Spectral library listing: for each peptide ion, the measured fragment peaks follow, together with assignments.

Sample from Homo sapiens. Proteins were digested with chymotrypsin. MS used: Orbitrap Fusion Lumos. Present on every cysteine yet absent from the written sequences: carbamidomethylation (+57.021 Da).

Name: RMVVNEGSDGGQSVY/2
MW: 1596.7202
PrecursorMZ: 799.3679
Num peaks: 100
101.071 21 Imm-Q
110.072 44
115.050 9 internal GG
129.103 58
136.076 26 Imm-Y
141.102 10
154.096 7
159.114 42 internal SV-CO
165.055 11
173.127 8
178.338 25
182.082 54 y1
186.088 11 internal GQ
187.108 34 internal SV
198.088 40 internal QS-H2O
216.098 16 internal QS
216.135 7
226.119 10
238.082 11
243.109 12 internal GGQ
243.135 7
244.092 10 internal NE
255.109 13 internal GQS-H2O
256.091 11
260.198 8
263.138 8 y2-H2O
273.121 9 internal GQS
280.129 8
281.151 30 y2
288.151 14 b2
299.098 9
312.131 21
347.228 9
359.220 17 a3
387.219 59 b3
437.217 7 b8^2+
445.167 7
458.291 21 a4
486.289 93 b4
502.191 11
503.168 7
514.237 15 b10-H2O^2+
514.729 11 b10-NH3^2+
526.308 7
542.745 13 b11-H2O^2+
551.262 10
551.752 15 b11^2+
556.250 8
600.330 54 b5
634.248 7
636.299 11
636.793 7
641.290 19
650.293 67 b13-H2O^2+
659.296 30 b13^2+
701.251 8
701.376 19 a6
702.354 10
703.337 7
706.339 7
712.337 8
729.375 70 b6
734.432 8
734.936 12
742.456 12
747.612 8
759.386 8
767.353 11
767.899 17
768.400 23
786.394 42 b7
804.907 7
814.301 7
845.421 17
856.404 8 b8-NH3
857.514 10
873.429 51 b8
875.406 10
970.459 10
971.440 10
988.453 100 b9
1045.479 47 b10
1074.508 13 a11
1084.495 9 b11-H2O
1085.488 10
1102.495 76 b11
1117.573 10
1174.589 11
1202.556 27 a12
1224.753 12
1230.551 52 b12
1232.545 10
1245.610 9
1272.590 9
1289.601 20 a13
1290.622 9
1299.580 92 b13-H2O
1317.590 39 b13
1389.651 7
1417.672 9
Conf.: 99%

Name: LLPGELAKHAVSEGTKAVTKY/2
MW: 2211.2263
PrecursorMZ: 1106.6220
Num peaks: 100
129.103 33
138.054 3
155.081 9 internal PG
199.181 27 a2
227.175 10 b2
229.155 5
230.151 21 internal TK
231.124 5
254.151 6
284.125 37 internal PGE
310.176 19 y2
369.214 6
397.210 26 internal LPGE
411.226 18 y3
440.251 5
450.232 4
457.283 4
468.249 23 internal PGELA
510.293 15 b5
527.244 4
581.329 22 y5
596.342 28 internal PGELAK
623.378 8 b6
624.392 4
639.324 4
673.354 8
686.424 4
694.410 10 b7
703.377 10
709.418 7 y6
715.385 13
724.891 4
725.407 4
729.889 7
730.389 9
738.897 24
772.419 3
774.425 6
779.424 5
788.428 34
795.442 8 y15^2+
795.931 4
804.434 8
805.428 4
810.425 5
816.951 5
822.504 4 b8
825.443 4
829.947 11
838.959 14
842.972 6 b17-H2O^2+
843.466 10 b17-NH3^2+
851.979 14 b17^2+
867.489 10 y8
893.993 3
901.517 12 b18^2+
902.026 16 b18^2+ 13C
902.506 13
903.003 29
903.502 46
912.515 4
941.558 18 b9-H2O
943.039 5 b19-H2O^2+
952.036 7 b19^2+
952.536 10 b19^2+ 13C
980.513 4
984.540 8 y19-H2O^2+
985.031 16 y19-NH3^2+
993.539 100 y19^2+
1001.561 5
1016.079 16 b20^2+
1016.588 22 b20^2+ 13C
1025.577 4
1030.603 13 b10
1043.593 5
1050.574 8
1083.567 20 y10
1088.550 14
1097.603 8 prec-H2O^2+
1098.107 15 prec-NH3^2+
1119.575 6
1129.673 11 b11
1177.592 4
1182.629 12 y11
1209.654 7
1253.683 21 y12
1345.739 7 b13
1390.728 41 y13
1405.740 7
1476.755 5
1518.848 14 y14
1519.817 11
1575.849 8
1589.882 9 y15
1590.856 6
1632.918 7
1702.947 4 b17
1703.980 4
1803.020 4
1987.051 6
Conf.: 99%